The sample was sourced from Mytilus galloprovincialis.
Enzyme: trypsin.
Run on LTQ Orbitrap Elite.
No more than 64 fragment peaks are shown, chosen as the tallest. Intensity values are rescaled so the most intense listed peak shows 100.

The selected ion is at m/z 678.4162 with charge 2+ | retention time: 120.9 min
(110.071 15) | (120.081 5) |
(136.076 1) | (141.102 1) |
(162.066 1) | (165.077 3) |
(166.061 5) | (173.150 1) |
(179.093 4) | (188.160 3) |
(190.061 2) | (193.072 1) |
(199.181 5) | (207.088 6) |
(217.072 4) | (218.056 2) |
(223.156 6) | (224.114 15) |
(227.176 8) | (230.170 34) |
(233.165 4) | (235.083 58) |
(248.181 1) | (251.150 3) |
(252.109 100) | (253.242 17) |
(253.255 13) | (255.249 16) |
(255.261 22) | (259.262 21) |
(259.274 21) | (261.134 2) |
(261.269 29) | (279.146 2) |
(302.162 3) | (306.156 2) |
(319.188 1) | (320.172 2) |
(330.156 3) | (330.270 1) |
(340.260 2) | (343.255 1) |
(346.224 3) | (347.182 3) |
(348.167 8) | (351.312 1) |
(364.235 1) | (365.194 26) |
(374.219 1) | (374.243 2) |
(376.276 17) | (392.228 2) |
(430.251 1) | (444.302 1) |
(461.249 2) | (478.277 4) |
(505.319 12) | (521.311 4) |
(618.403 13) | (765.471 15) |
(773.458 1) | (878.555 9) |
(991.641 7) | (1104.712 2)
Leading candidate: NHILLFLEK(tmt) (confidence 0.99)
Modifications: a TMT 6/10/11-plex tag on K9
Chemical formula: C62[13C]4H107N14[15N]O15
Error: +0.2 ppm
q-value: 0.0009
Order not shown by the fragments: N1-H2
Fragment assignments:
110.071 imm H
120.081 imm F
199.181 int(IL-CO)
223.156 int(HI-CO)
224.114 a2
227.176 int(IL)
230.170 whole tag
235.083 b2-NH3
251.150 int(HI)
252.109 b2
340.260 int(ILL)
347.182 b3-H2O
348.167 b3-NH3
364.235 int(HIL)
365.194 b3
374.243 int(LLF)
376.276 y1
461.249 b4-NH3
478.277 b4
505.319 y2
618.403 y3
765.471 y4
878.555 y5
991.641 y6